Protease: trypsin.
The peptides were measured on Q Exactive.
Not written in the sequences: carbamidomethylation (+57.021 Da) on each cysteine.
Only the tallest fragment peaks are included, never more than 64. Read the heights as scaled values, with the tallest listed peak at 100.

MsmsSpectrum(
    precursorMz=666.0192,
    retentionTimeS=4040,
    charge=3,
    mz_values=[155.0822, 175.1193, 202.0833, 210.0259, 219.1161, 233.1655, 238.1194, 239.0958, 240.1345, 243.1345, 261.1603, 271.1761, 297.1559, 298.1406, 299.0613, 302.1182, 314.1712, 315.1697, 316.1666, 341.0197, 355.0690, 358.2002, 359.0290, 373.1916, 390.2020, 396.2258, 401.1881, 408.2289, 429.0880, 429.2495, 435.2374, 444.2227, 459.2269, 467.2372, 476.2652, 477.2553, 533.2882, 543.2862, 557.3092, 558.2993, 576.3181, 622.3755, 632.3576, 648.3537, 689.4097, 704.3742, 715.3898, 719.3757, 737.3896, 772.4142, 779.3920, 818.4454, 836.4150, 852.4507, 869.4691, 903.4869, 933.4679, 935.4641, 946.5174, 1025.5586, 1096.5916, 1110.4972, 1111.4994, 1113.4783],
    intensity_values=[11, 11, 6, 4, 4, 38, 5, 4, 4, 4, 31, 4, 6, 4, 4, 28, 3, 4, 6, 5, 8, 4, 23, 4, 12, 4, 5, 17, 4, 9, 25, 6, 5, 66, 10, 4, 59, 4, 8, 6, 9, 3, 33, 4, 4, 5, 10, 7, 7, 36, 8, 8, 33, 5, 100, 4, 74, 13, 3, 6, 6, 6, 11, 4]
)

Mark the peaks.
155.0822,int. PG
175.1193,y1
233.1655,a2
243.1345,int. LE
261.1603,b2
271.1761,y2-NH3
302.1182,int. PGM[Oxidation]
315.1697,int. SVAG
358.2002,y7-CH4SO 2+
390.2020,y7 2+
401.1881,int. VPGM[Oxidation]
408.2289,b3
435.2374,y9-CH4SO 2+
467.2372,y9 2+
476.2652,y4
533.2882,y5
632.3576,y6
715.3898,y7-CH4SO
719.3757,b6-H2O
737.3896,b6
772.4142,y8-CH4SO
779.3920,y7
818.4454,b7-H2O
836.4150,y8
869.4691,y9-CH4SO
933.4679,y9
1025.5586,y11-CH4SO
1096.5916,y12-CH4SO

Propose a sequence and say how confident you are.
FIFLESVAGVPGM[Oxidation]VGGMLR (99%)

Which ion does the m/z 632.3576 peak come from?
That's y6 at m/z 632.3576, in other words the last 6 residues (VGGMLR), charge 1+.